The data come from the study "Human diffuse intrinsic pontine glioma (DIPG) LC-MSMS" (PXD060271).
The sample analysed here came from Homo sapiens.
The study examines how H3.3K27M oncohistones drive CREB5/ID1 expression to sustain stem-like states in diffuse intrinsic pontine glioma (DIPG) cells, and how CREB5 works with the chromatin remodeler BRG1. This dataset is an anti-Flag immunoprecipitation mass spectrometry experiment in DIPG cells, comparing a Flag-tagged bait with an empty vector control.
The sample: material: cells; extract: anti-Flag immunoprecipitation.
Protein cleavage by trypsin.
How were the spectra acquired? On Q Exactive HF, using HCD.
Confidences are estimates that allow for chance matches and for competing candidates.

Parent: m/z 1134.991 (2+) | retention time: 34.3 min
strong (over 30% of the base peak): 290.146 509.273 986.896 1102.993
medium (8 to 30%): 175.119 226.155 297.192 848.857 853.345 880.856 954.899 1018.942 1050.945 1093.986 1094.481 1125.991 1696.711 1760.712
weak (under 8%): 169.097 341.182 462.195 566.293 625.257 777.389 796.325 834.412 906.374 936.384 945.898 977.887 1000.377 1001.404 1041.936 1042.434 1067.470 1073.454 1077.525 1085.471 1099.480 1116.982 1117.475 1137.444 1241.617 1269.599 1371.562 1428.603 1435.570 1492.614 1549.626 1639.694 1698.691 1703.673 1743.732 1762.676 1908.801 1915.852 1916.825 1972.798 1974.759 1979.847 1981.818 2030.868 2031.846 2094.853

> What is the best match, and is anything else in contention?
{"APKPDGPGGGPGGSHM(+15.99)GGNYGDDR": "99%"}

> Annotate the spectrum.
169.097 -> b2, 175.119 -> y1, 226.155 -> internal-PK, 290.146 -> y2, 297.192 -> b3, 341.182 -> internal-KPD, 462.195 -> y4, 509.273 -> b5, 566.293 -> b6, 625.257 -> y5, 777.389 -> b9, 796.325 -> y7, 834.412 -> b10, 848.857 -> y19-64^2, 853.345 -> y8, 880.856 -> y19^2, 936.384 -> y9-64, 954.899 -> y21-64^2, 977.887 -> y21-18^2, 986.896 -> y21^2, 1000.377 -> y9, 1018.942 -> y22-64^2, 1041.936 -> y22-18^2, 1042.434 -> y22-17^2, 1050.945 -> y22^2, 1067.470 -> y23-64^2, 1099.480 -> y23^2, 1102.993 -> prec-64^2, 1125.991 -> prec-18^2, 1137.444 -> y10, 1269.599 -> b15, 1371.562 -> y14-64, 1435.570 -> y14, 1549.626 -> y16, 1639.694 -> y18-64, 1696.711 -> y19-64, 1703.673 -> y18, 1760.712 -> y19, 1908.801 -> y21-64, 1972.798 -> y21, 1979.847 -> b22, 2030.868 -> b23-64, 2094.853 -> b23

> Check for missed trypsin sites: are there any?
Missed sites: 0.